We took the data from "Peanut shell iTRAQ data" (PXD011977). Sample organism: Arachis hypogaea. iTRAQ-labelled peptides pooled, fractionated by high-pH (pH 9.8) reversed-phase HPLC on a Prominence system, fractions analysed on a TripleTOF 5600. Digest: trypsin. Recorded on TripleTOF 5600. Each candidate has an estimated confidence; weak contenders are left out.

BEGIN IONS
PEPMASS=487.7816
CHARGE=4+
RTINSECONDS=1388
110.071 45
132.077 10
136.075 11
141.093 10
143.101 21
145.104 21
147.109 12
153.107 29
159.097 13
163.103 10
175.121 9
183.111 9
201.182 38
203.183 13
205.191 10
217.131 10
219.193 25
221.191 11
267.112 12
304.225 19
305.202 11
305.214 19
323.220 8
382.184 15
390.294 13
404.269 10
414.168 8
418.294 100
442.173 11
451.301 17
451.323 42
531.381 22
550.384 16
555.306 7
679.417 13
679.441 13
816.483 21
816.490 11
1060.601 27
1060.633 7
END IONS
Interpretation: [iTRAQ8plex]-LLNQDPFHEVK[iTRAQ8plex] (99%)
Modifications: an iTRAQ 8-plex tag on the N-terminus and an iTRAQ 8-plex tag on K11 | Theoretical neutral mass: 1947.1039 Da | Matched intensity: 40% | Backbone bonds with an ion: 7 of 10 | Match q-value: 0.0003 | Precursor neutral mass: 1947.097 Da
Peak assignments:
418.294,b1
110.071,Imm-H
451.323,y1
1060.601,y6
531.381,b2
305.214,intact tag
550.384,y2
679.441,y3
816.490,y4